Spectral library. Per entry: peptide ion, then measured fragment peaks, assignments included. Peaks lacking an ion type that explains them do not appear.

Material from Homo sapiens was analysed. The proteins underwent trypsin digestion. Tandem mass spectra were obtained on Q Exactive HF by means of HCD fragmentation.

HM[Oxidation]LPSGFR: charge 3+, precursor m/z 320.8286
110.071;999 (immonium H)
175.119;830 (y1)
285.101;830 (b2)
398.185;795 (b3)
466.238;773 (y4)
120.081;758 (immonium F)
334.188;608 (b3-CH4SO)
379.208;557 (y3)
221.102;353 (b2-CH4SO)
380.170;244 (b3-H2O)
158.092;199 (y1-NH3)
545.282;196 (y5-H2O)
Confidence: secure

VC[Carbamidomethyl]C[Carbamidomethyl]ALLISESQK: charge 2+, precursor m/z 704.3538
260.106;999 (b2)
578.277;547 (y5)
691.361;445 (y6)
804.444;419 (y7)
917.528;269 (y8)
988.569;259 (y9)
133.043;256 (immonium C(cam))
232.111;225 (a2)
392.103;215 (C[Carbamidomethyl]C[Carbamidomethyl]A internal)
362.202;214 (y3)
129.102;203 (y1-H2O)
147.112;202 (y1)
345.160;187 (C[Carbamidomethyl]AL internal)
505.189;180 (C[Carbamidomethyl]C[Carbamidomethyl]AL internal)
458.242;140 (C[Carbamidomethyl]ALL internal)
420.138;101 (b3)
101.071;95 (immonium Q)
604.261;91 (b5)
491.172;73 (b4)
Confidence: secure

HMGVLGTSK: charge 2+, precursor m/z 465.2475
110.071;999 (immonium H)
129.102;332 (y1-H2O)
147.113;243 (y1)
130.086;115 (y1-NH3)
269.105;97 (b2)
661.390;74 (y7)
234.144;67 (y2)
792.427;53 (y8)
456.249;49 (parent-H2O^2+)
392.215;34 (y4)
216.134;33 (y2-H2O)
241.111;31 (a2)
Confidence: secure